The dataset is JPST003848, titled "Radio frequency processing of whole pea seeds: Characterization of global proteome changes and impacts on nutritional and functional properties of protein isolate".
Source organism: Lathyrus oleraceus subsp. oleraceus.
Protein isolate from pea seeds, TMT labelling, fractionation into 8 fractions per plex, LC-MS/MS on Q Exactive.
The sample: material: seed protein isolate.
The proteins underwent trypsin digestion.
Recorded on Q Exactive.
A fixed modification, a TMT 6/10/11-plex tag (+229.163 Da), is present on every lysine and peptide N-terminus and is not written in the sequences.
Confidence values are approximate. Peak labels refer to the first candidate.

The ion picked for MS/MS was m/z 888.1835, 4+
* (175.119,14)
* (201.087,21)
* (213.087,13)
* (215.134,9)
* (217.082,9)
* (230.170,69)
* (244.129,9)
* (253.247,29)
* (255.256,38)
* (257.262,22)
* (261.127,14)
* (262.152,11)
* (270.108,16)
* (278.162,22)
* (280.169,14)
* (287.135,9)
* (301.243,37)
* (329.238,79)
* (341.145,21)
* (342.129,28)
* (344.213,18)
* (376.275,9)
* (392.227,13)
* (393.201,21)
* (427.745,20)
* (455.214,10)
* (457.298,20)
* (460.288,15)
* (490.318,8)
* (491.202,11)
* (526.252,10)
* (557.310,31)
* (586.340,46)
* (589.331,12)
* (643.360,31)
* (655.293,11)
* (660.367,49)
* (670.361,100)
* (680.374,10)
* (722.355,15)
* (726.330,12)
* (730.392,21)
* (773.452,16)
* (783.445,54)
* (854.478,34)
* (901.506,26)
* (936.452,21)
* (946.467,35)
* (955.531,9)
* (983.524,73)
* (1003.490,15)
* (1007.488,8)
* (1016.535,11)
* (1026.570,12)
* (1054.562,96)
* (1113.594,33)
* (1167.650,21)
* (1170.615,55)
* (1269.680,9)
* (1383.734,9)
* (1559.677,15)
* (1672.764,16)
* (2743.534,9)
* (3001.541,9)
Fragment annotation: y1 = 175.119, y2 = 262.152, y4 = 460.288, y5 = 589.331, y6 = 660.367, y7 = 773.452, y8 = 901.506, y9 = 1016.535, y10 = 1113.594, y11 = 1170.615, y12 = 1269.680, b1 = 344.213, b2 = 457.298, b3 = 586.340, b4 = 643.360, b5 = 730.392, b7 = 946.467, b8 = 1003.490, b13-NH3 = 1559.677, b14-NH3 = 1672.764, int(GPD) = 270.108, int(PDQ) = 341.145, cleaved tag = 230.170
Best hit: NLEGSTDGNTDENLM(+15.99)LTETVGPDQIAEVVSR
Match probability: 0.99
Bond coverage: 18 of 30; Protein's organism: Pisum sativum; Precursor neutral mass: 3548.705 Da; Residues the ladder does not order: T6-D7, N9-T19